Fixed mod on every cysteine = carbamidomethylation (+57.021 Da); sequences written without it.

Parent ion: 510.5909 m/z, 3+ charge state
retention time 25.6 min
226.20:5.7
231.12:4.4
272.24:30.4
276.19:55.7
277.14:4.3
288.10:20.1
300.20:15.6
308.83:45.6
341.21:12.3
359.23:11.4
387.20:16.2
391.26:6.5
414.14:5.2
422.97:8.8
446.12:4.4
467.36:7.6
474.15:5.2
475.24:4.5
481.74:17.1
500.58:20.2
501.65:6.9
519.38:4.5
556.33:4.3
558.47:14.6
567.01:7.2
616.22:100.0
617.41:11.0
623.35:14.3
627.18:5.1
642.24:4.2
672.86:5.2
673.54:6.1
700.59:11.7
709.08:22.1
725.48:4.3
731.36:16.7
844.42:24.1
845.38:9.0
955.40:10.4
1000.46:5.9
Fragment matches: {"y2": 276.19, "y4": 519.38, "y5++": 308.83, "y6": 731.36, "y7": 844.42, "y7++": 422.97, "y9": 1000.46, "y9++": 500.58, "y10++": 558.47, "y12++": 709.08, "b2": 300.20, "a2": 272.24, "a3": 387.20, "y5 or y11++": 616.22, "y7 M+1": 845.38}
Ranking:
  LWDDGVIDPKDTR (0.99)
Molecular formula: C67H104N18O23
Explained intensity: 66%
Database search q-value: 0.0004
Organism: Caenorhabditis elegans
Measured neutral mass: 1528.751 Da
Residues whose order the peaks leave open: G5-V6, K10-D11, T12-R13

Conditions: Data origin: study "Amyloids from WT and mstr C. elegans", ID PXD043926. Taxon: Caenorhabditis elegans. Sample conditions: strain: N2; genotype: wild type; material: whole worms; time: young adult; extract: amyloid enrichment (water-recovered, NaCl-precipitated insoluble fraction). Digested with trypsin. These are HCD spectra acquired on Orbitrap Fusion Lumos. MS2 resolution: low (0.5 m/z tolerance).